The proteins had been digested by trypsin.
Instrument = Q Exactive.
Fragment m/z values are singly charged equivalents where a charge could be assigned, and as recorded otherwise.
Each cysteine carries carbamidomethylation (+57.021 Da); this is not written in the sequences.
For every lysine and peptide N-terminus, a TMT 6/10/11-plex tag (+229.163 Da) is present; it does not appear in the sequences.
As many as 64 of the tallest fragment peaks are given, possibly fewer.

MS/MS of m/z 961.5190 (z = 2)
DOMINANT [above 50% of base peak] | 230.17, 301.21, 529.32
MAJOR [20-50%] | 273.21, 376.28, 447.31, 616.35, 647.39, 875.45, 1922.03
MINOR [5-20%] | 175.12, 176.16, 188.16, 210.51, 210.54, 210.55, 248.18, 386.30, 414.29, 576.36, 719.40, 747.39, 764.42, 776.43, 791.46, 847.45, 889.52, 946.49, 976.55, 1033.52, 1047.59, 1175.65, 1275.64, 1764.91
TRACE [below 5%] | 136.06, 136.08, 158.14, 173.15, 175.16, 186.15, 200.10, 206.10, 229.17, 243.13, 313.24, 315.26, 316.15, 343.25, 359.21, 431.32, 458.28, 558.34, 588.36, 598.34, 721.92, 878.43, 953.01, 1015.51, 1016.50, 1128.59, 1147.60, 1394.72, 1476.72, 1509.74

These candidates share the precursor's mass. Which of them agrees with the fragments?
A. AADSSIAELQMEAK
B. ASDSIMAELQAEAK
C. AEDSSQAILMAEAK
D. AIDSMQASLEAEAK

AIDSMQASLEAEAK, choice D. b and y ion matches: 4 for A, 7 for B, 6 for C and 18 for D.

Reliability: high, 99%
Peak identities: int(QA) 200.10; intact tag 230.17; int(LE) 243.13; a1 273.21; b1 301.21; int(IDS) 316.15; y1 376.28; a2 386.30; b2 414.29; y2 447.31; b3 529.32; y3-H2O 558.34; y3 576.36; a4 588.36; b4-H2O 598.34; b4 616.35; y4 647.39; a5 719.40; b5 747.39; y5 776.43; a6 847.45; b6 875.45; y6 889.52; b7 946.49; parent-NH3++ 953.01; y7 976.55; b8-H2O 1015.51; b8-NH3 1016.50; b8 1033.52; y8 1047.59; b9-H2O 1128.59; y9 1175.65; b10 1275.64; parent 1922.03